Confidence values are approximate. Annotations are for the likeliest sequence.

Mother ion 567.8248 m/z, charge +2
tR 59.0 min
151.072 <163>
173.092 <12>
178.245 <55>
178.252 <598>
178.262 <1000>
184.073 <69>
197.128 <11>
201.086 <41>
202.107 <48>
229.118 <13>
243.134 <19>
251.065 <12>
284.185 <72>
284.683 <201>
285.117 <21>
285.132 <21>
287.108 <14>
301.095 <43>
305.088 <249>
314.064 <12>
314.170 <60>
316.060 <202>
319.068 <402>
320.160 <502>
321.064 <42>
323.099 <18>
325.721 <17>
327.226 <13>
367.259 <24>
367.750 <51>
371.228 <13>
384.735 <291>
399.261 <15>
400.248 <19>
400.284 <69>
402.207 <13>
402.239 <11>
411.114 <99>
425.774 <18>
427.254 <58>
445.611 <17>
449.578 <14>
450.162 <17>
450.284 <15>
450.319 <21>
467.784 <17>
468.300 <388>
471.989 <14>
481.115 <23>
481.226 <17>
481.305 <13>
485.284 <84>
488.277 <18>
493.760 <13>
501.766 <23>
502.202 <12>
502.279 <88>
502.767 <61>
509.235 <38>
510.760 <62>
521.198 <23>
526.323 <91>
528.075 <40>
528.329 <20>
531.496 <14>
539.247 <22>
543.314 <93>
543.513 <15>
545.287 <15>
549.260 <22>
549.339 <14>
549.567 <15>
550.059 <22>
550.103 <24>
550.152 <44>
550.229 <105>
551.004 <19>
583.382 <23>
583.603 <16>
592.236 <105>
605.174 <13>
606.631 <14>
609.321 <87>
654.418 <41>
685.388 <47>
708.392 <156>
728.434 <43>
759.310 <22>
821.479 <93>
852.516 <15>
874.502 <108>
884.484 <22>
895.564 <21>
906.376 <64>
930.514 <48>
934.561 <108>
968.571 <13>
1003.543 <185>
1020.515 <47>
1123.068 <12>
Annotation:
  481.226 y4
  609.321 y5
  708.392 y6
  821.479 y7
  934.561 y8
  467.784 y8 2+
  201.086 b2
  314.170 b3
  427.254 b4
  526.323 b5
  654.418 b6
  874.502 b8
  1003.543 b9
  502.279 b9 2+
  243.134 y2-H2O
  402.239 y7-H2O 2+
  493.760 b9-NH3 2+
  173.092 a2
  399.261 a4
Plausible peptides:
  AELLVKGYEI [0.99]
Modifications: none
Formula: C53H87N11O16
Calculated mass: 1133.6332 Da
Mass error: +1.6 ppm
Matched intensity: 16%
Order taken from the database: A1-E2, G7-Y8

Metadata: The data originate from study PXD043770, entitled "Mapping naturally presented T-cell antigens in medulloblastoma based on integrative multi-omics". Species of origin: Homo sapiens. Sample details: material: brain tumor tissue; clinical group: medulloblastoma; extract: HLA class I immunoprecipitation (W6/32). Digestion enzyme: none used. Mass spectrometer: Orbitrap Fusion Lumos. Fragmentation method: CID.